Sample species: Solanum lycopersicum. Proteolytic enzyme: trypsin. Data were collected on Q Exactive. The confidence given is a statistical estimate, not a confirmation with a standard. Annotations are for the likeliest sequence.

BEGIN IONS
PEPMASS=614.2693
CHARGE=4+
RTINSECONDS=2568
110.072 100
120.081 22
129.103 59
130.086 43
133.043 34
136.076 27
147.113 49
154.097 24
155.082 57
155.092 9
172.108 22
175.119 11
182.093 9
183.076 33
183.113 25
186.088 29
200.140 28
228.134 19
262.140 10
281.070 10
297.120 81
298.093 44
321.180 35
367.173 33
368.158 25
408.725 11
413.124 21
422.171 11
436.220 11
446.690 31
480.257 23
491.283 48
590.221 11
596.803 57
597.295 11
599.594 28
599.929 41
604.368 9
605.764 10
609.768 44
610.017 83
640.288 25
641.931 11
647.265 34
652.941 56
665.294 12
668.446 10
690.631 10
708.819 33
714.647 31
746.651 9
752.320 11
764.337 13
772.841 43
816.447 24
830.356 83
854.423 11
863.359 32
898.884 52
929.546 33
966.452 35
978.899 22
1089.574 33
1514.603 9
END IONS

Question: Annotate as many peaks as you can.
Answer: 147.11 (y(1)), 262.14 (y(2)), 422.17 (y(3)), 863.36 (y(7)), 665.29 (y(10)^2), 708.82 (y(11)^2), 772.84 (y(12)^2), 830.36 (y(13)^2), 898.88 (y(14)^2), 599.59 (y(14)^3), 978.90 (y(15)^2), 652.94 (y(15)^3), 690.63 (y(16)^3), 752.32 (y(18)^3), 129.10 (y(1)-H2O), 130.09 (y(1)-NH3), 764.34 (y(12)-NH3^2), 182.09 (b(2)-H2O), 183.08 (b(2)-NH3), 297.12 (b(3)-NH3), 367.17 (b(4)-H2O), 368.16 (b(4)-NH3), 480.26 (b(5)-H2O), 640.29 (b(6)-H2O), 446.69 (b(8)-H2O^2), 172.11 (a(2)), 609.77 (parent-H2O^4), 610.02 (parent-NH3^4), 186.09 (int. AN), 413.12 (int. C[+57.0215]HD), 110.07 (immonium H), 120.08 (immonium F), 133.04 (immonium C(cam)), 136.08 (immonium Y), 599.93 (y(14)^3 13C)

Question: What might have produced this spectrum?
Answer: QANALC[+57.0215]HDQSYFRPSEQC[+57.0215]DK (prob. 0.99)